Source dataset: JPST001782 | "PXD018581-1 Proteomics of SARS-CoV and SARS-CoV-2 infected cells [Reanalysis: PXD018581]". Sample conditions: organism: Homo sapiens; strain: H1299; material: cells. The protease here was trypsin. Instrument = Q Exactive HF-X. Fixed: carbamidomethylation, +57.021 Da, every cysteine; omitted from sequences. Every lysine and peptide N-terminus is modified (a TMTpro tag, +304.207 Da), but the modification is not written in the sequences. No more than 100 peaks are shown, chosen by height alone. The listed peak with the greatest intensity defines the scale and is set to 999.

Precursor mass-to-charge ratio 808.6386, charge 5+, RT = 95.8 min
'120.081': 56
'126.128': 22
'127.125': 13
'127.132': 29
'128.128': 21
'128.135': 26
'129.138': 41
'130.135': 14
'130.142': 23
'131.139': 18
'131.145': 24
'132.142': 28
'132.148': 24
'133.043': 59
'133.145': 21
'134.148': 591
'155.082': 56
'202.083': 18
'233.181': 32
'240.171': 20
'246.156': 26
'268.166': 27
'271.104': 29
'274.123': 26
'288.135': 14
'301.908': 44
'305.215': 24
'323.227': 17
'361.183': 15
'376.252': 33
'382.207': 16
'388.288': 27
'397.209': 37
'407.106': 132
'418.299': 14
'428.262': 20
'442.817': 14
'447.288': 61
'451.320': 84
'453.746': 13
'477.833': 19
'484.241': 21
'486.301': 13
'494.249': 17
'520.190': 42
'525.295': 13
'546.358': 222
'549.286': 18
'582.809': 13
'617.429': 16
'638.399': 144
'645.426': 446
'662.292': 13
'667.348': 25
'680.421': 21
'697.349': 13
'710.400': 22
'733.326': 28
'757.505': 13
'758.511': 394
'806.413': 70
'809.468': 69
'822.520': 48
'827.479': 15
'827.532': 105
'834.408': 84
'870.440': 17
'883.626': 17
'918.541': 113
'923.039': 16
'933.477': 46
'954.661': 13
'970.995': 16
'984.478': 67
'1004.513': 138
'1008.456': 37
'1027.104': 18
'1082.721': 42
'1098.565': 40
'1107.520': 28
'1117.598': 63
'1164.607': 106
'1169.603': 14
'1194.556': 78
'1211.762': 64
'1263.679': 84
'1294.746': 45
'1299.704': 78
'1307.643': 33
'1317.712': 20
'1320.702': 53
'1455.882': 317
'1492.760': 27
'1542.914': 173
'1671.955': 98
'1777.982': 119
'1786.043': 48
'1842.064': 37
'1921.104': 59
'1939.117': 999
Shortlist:
#1 AAVVLCMDVGFTMSNSIPGIESPFEQAKK (99%)
Modified residues: only the fixed ones
Formula: C161[13C]21H295N37[15N]6O52S3
Calculated monoisotopic mass: 4038.1450 Da
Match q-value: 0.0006
Stretches of unproven order: M7-D8, F11-I17, G19-I20, P23-F24
Labelled peaks: 451.320 -> y1, 883.626 -> y2, 954.661 -> y3, 477.833 -> y3++, 1082.721 -> y4, 1211.762 -> y5, 1455.882 -> y7, 1542.914 -> y8, 1671.955 -> y9, 1842.064 -> y11, 1939.117 -> y12, 376.252 -> b1, 447.288 -> b2, 546.358 -> b3, 645.426 -> b4, 758.511 -> b5, 918.541 -> b6, 1164.607 -> b8, 1263.679 -> b9, 1320.702 -> b10, 827.479 -> y9-H2O++, 1921.104 -> y12-H2O, 617.429 -> a4, 155.082 -> int(PG), 202.083 -> int(SN), 268.166 -> int(IPG), 274.123 -> int(LC), 397.209 -> int(PGIE), 407.106 -> int(CMD), 484.241 -> int(PGIES), 520.190 -> int(LCMD), 120.081 -> imm F, 133.043 -> imm C(cam), 305.215 -> intact tag, 126.128 -> reporter ion, 127.125 -> reporter ion, 127.132 -> reporter ion, 128.128 -> reporter ion, 128.135 -> reporter ion, 129.138 -> reporter ion, 130.135 -> reporter ion, 130.142 -> reporter ion, 131.139 -> reporter ion, 131.145 -> reporter ion, 132.142 -> reporter ion, 132.148 -> reporter ion, 133.145 -> reporter ion, 134.148 -> reporter ion